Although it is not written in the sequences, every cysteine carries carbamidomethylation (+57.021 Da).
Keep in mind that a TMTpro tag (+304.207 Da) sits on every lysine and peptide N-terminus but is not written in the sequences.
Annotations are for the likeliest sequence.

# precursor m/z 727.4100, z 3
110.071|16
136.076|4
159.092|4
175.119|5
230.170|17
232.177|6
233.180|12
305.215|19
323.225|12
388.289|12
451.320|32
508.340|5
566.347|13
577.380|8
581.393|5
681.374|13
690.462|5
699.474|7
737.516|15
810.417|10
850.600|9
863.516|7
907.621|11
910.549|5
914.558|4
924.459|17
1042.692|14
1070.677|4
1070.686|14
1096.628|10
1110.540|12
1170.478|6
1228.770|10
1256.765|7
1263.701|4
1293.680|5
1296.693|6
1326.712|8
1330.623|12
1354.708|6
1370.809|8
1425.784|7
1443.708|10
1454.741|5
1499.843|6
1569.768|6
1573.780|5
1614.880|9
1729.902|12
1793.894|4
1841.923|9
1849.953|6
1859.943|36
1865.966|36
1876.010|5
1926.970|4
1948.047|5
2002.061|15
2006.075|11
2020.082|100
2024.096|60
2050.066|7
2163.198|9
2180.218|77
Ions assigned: y1 +K 451.32, y2 +D 566.35, y3 +D 681.37, y4 +E 810.42, y5 +N 924.46, y6 +W 1110.54, y8 +GY 1330.62, y9 +I 1443.71, b1 +K 737.52, b2 +I 850.60, b3 +G 907.62, b4 +Y 1070.69, b5 +W 1256.77, b6 +N 1370.81, b7 +E 1499.84, b8 +D 1614.88, b9 +D 1729.90, a4 1042.69, a5 1228.77, prec 2180.22, imm(Y) 136.08, imm(W) 159.09, intact tag 305.22
Candidate: KIGYWNEDDK [0.99]
Modifications: only the fixed ones
Formula: C81[13C]21H157N17[15N]6O28
Precursor error: -0.6 ppm
Matched intensity: 40%
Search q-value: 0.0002
Source protein: Glutamate receptor 1 (Gria1, P19490)
Residues: 378-387
Measured neutral mass: 2179.208 Da
Order not fixed by the main ion series: none

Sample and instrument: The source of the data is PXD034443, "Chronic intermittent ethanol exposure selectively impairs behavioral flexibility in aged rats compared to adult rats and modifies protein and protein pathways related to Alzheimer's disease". Sample origin: Rattus norvegicus. Conditions of this sample: material: hippocampus; time: aged (70 weeks old at start); tmt mix: ethanol gavage and water gavage rats; fraction: 9. For digestion, trypsin was used. Mass spectrometer used: Q Exactive HF.